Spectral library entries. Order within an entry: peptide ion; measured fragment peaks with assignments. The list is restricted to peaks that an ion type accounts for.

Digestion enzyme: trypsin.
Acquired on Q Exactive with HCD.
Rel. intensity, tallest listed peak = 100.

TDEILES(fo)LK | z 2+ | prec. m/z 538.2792
217.08 | 100 "b2" / 86.10 | 78 "immonium L/I" / 617.35 | 69 "y5" / 189.09 | 58 "a2" / 346.12 | 52 "b3"
859.48 | 49 "y7" / 730.44 | 40 "y6" / 504.27 | 31 "y4" / 102.06 | 19 "immonium E" / 974.51 | 18 "y8"
84.05 | 18 "immonium E-18" / 129.10 | 16 "y1-18" / 147.11 | 15 "y1" / 375.23 | 13 "y3" / 357.21 | 13 "y3-18"
215.14 | 12 "int. EI-28" / 328.11 | 11 "b3-18" / 84.08 | 11 "immonium K-17" / 358.16 | 10 "int. DEI" / 243.13 | 10 "int. EI"
245.08 | 9 "int. DE" / 841.47 | 9 "y7-18" / 260.20 | 9 "y2" / 130.09 | 8 "y1-17" / 486.25 | 6 "y4-18"
199.07 | 6 "b2-18" / 554.28 | 6 "b5-18" / 459.21 | 3 "b4"
Probability: 90%

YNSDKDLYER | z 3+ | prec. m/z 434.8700
136.08 | 100 "immonium Y" / 175.12 | 23 "y1" / 695.33 | 23 "y5" / 467.23 | 20 "y3" / 513.25 | 16 "y8^2"
561.76 | 15 "y9-17^2" / 570.27 | 13 "y9^2" / 580.31 | 11 "y4" / 304.16 | 9 "y2" / 412.22 | 8 "y6^2"
158.09 | 6 "y1-17" / 823.44 | 4 "y6" / 561.26 | 4 "y9-18^2" / 261.09 | 4 "b2-17" / 446.19 | 4 "int. SDKD"
938.46 | 3 "y7" / 504.24 | 3 "y8-18^2" / 403.71 | 3 "y6-17^2" / 278.11 | 3 "b2" / 202.08 | 3 "int. NS"
469.73 | 2 "y7^2" / 250.12 | 2 "a2" / 244.13 | 1 "int. DK" / 112.09 | 1 "immonium R-17" / 174.09 | 1 "int. NS-28"
Probability: 99%

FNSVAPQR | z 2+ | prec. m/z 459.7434
120.08 | 100 "immonium F" / 657.37 | 60 "y6" / 471.27 | 58 "y4" / 400.23 | 37 "y3" / 262.12 | 30 "b2"
570.33 | 20 "y5" / 245.09 | 19 "b2-17" / 175.12 | 17 "y1" / 771.41 | 13 "y7" / 331.14 | 13 "b3-18"
349.15 | 9 "b3" / 158.09 | 9 "y1-17" / 72.08 | 7 "immonium V" / 87.06 | 7 "immonium N" / 383.20 | 7 "y3-17"
234.12 | 6 "a2" / 101.07 | 6 "immonium Q" / 159.11 | 4 "int. SV-28" / 639.35 | 4 "y6-18" / 754.38 | 2 "y7-17"
202.08 | 2 "int. NS" / 226.12 | 2 "int. PQ" / 454.24 | 2 "y4-17" / 70.07 | 1 "immonium P" / 332.12 | 1 "b3-17"
240.14 | 1 "int. SVA-18" / 377.20 | 1 "y7-18^2" / 258.14 | 1 "int. SVA" / 187.11 | 1 "int. SV"
Probability: 99%